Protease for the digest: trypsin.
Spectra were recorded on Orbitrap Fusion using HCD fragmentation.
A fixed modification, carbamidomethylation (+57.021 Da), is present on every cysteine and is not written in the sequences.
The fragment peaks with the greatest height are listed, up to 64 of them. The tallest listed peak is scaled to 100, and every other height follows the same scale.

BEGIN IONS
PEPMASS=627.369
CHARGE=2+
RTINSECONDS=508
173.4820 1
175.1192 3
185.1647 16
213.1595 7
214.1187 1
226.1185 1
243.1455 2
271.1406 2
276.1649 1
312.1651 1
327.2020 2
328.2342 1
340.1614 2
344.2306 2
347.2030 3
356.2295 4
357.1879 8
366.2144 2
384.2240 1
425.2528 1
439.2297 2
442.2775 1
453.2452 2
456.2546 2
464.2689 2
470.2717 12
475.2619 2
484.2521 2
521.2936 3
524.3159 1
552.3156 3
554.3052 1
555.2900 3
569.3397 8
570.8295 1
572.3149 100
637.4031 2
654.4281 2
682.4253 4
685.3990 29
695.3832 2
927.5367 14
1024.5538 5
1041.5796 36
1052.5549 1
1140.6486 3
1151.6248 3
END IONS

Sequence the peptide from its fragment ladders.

The precursor ion (m/z 627.369, charge 2+) has a neutral mass of 1252.723 Da.

The y ladder begins at 19.018 (water plus a proton) and is read from the C-terminus:
y1 175.1192: +156.1014 = R
y2 276.1649: +101.0457 = T
y3 347.2030: +71.0381 = A
y4 475.2619: +128.0589 = Q
y5 572.3149: +97.0530 = P
y6 685.3990: +113.0841 = L/I
y ion 927.5367: +242.1377 = possibly E + L/I, or K + N (order not shown)
y ion 1041.5796: +114.0429 = N
y ion 1140.6486: +99.0690 = V
Subtracting the last y ion from MH+: 113.08 = L/I

b fragments, read from the N-terminus, starting with one proton (1.007):
b2 213.1595: +212.1522 = possibly L/I + V (order not shown)
b3 327.2020: +114.0425 = N
b ion 569.3397: +242.1377 = possibly E + L/I, or K + N (order not shown)
b ion 682.4253: +113.0856 = L/I

From these steps alone: LVN<242.1377>LPQATR. Read L as L or I.

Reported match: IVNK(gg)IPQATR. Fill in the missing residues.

242.1377 = K(gg) (calculated 242.138)
Peptide mass: 1252.725 Da (calculated).

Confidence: 0.99
Explained peaks: 572.31 (y5) | 1041.58 (y8) | 685.40 (y6) | 185.16 (a2) | 927.54 (y7) | 470.27 (internal NK(gg)I) | 357.19 (internal NK(gg)) | 569.34 (b4) | 213.16 (b2) | 1024.55 (y8-NH3) | 682.43 (b5) | 356.23 (internal K(gg)I) | 521.29 (y8++) | 552.32 (b4-NH3) | 1140.65 (y9) | 555.29 (y5-NH3) | 347.20 (y3) | 175.12 (y1) | 456.25 (internal VNK(gg)) | 327.20 (b3) | 654.43 (a5) | 475.26 (y4) | 464.27 (y7++) | 276.16 (y2) | 570.83 (y9++) | 554.31 (y5-H2O) | 226.12 (internal PQ) | 328.23 (internal K(gg)I-CO) | 214.12 (internal VN)